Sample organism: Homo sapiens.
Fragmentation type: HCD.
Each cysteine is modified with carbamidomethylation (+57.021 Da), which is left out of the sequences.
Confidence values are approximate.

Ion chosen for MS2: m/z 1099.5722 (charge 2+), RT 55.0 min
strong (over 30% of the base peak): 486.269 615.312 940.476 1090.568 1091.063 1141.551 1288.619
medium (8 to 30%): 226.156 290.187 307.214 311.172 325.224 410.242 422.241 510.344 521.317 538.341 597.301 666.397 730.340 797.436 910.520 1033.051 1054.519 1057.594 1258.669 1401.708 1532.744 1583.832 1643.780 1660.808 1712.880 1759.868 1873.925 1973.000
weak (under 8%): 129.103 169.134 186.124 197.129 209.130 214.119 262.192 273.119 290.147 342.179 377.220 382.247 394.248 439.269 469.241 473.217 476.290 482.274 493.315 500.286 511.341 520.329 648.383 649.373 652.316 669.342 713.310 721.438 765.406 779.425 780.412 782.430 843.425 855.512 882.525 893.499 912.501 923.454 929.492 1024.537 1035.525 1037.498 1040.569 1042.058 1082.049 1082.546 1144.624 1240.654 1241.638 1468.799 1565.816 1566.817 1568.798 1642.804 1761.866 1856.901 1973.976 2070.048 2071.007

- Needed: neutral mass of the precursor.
  Applying (m/z − 1.00728) × 2 yields 2197.130 Da.

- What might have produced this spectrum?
  KPVNVQMLFSNPLDEPVRD - high, 99%

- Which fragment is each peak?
  y5 at 615.312, precursor-NH3^2+ at 1091.063, y4 at 486.269, precursor-H2O^2+ at 1090.568, y11 at 1288.619, y8 at 940.476, y10 at 1141.551, y14 at 1660.808, b5 at 538.341, y13 at 1532.744, b3-H2O at 307.214, y12 at 1401.708, b14 at 1583.832, b8 at 910.520, y16 at 1873.925, b3 at 325.224, y9 at 1054.519, PVN internal at 311.172, b7 at 797.436, b4-NH3 at 422.241, b6 at 666.397, b9 at 1057.594, b11 at 1258.669, y14-NH3 at 1643.780, y15 at 1759.868, b18^2+ at 1033.051, y5-H2O at 597.301, PVNV internal at 410.242, b2 at 226.156, y6 at 730.340, y17 at 1973.000, b5-NH3 at 521.317, b15 at 1712.880, a5 at 510.344, b4 at 439.269, PV internal at 197.129, y18^2+ at 1035.525, y4-NH3 at 469.241, y2 at 290.147, b10 at 1144.624, PV-CO internal at 169.134, b6-NH3 at 649.373, b14-NH3 at 1566.817, VN internal at 214.119, PVNVQM internal at 669.342, y18 at 2070.048, b11-NH3 at 1241.638, b8-NH3 at 893.499, b7-NH3 at 780.412, b2-NH3 at 209.130, y8-NH3 at 923.454, b14-H2O at 1565.816, NVQ internal at 342.179, y14-H2O at 1642.804, b11-H2O at 1240.654, y9-NH3 at 1037.498, y2-NH3 at 273.119, b6-H2O at 648.383, y7 at 843.425, a8 at 882.525, NVQM internal at 473.217, b13 at 1468.799, y16-NH3 at 1856.901, b7-H2O at 779.425, EPVR internal at 482.274, b18-NH3^2+ at 1024.537, b9-NH3 at 1040.569, VN-CO internal at 186.124, y6-NH3 at 713.310, b5-H2O at 520.329

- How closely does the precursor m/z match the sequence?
  Taking 1099.5673 as the calculated m/z, the error equals +4.4 ppm.